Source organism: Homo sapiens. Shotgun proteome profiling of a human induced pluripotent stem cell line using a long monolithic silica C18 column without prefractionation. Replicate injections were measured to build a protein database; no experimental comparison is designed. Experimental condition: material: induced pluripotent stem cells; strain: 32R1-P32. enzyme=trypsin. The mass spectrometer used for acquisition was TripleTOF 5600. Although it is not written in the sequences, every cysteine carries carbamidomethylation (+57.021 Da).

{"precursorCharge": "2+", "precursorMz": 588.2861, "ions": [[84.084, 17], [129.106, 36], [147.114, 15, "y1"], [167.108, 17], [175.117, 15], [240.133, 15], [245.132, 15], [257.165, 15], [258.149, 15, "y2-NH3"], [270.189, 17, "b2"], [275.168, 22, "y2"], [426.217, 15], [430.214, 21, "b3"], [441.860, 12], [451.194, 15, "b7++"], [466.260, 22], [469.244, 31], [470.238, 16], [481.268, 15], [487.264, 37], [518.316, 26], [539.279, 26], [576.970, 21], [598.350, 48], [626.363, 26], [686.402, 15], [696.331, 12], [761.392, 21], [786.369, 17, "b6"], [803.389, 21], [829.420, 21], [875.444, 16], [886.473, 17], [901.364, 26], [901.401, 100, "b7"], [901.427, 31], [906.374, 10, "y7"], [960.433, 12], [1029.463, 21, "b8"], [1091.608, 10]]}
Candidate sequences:
* LRCPVCDQK	0.95
Modifications: only the fixed ones
Theoretical neutral mass: 1174.5587 Da
Error: -0.9 ppm
Bond coverage: 5 of 8